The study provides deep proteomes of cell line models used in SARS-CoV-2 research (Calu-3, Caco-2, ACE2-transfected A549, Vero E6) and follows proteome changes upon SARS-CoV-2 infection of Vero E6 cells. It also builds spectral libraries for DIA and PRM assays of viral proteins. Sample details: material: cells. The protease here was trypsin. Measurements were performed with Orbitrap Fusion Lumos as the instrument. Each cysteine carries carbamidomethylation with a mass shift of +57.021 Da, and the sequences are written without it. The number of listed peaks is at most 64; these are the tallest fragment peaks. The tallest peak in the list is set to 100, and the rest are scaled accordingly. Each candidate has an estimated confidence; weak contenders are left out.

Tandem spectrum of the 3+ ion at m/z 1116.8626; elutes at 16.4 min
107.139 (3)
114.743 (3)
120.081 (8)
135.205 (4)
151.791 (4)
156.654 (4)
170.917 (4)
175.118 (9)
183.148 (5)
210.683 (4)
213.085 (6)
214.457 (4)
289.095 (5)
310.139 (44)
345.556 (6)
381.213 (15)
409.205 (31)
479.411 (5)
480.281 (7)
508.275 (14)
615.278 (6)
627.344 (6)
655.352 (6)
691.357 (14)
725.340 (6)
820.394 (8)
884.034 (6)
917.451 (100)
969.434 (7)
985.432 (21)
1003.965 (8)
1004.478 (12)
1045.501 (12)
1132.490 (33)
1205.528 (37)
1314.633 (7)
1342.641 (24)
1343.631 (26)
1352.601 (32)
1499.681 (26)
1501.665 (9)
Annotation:
y1 +R: 175.118
y6: 691.357
y7 +E: 820.394
y8 +P: 917.451
y9 +Q: 1045.501
y10 +C: 1205.528
y11 +F: 1352.601
y12 +F: 1499.681
y17++: 1003.965
b8: 985.432
b9 +F: 1132.490
b10++ +P: 615.278
b11 +L: 1342.641
a11: 1314.633
int. PD: 213.085
int. CQ: 289.095
int. PPD: 310.139
int. PPDV: 409.205
int. PPDVV: 508.275
imm. F: 120.081
Proposed peptides:
1) YPLEDHTEFPLPPDVVFFCQPEGCLSVR (90%)
Mods: only the fixed ones; Elemental formula: C153H222N36O45S2; Error: +0.9 ppm; Matched intensity: 75%; Backbone bonds with an ion: 12 of 27; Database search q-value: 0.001; Measured neutral mass: 3347.566 Da